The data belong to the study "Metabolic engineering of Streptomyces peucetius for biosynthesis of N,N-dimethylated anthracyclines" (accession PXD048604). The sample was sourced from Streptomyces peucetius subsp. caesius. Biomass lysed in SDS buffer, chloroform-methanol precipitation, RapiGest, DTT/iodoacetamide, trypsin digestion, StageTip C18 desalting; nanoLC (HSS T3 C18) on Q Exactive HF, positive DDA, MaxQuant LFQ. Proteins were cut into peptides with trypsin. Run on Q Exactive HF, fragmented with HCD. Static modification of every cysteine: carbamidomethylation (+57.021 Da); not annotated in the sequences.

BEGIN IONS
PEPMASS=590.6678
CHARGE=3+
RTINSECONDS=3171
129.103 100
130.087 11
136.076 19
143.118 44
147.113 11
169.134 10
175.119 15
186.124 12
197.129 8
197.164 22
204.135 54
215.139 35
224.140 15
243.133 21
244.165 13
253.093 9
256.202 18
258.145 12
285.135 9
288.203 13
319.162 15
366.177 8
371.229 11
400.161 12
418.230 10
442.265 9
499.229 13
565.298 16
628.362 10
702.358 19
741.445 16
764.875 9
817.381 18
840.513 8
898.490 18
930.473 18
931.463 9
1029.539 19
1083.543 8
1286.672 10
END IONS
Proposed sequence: KIEISGIVIDHFVDGK
Posterior probability: 0.99
Next best: nothing close
PTMs: none
Molecular formula: C81H132N20O24
Calculated mass: 1768.9723 Da
Precursor mass error: +5.2 ppm
Intensity explained: 57%
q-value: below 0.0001
Observed mass: 1768.982 Da
Peak annotations:
| m/z | ion |
|---|---|
| 129.103 | y1-H2O |
| 204.135 | y2 |
| 1029.539 | y9 |
| 702.358 | y6 |
| 817.381 | y7 |
| 930.473 | y8 |
| 741.445 | b7 |
| 565.298 | y5 |
| 319.162 | y3 |
| 499.229 | int. DHFV |
| 258.145 | int. ISG |
| 400.161 | int. DHF |
| 186.124 | y2-H2O |
| 130.087 | y1-NH3 |
| 371.229 | b3 |
| 147.113 | y1 |
| 628.362 | b6 |
| 418.230 | y4 |
| 1286.672 | y12 |
| 840.513 | b8 |
| 366.177 | int. IDH |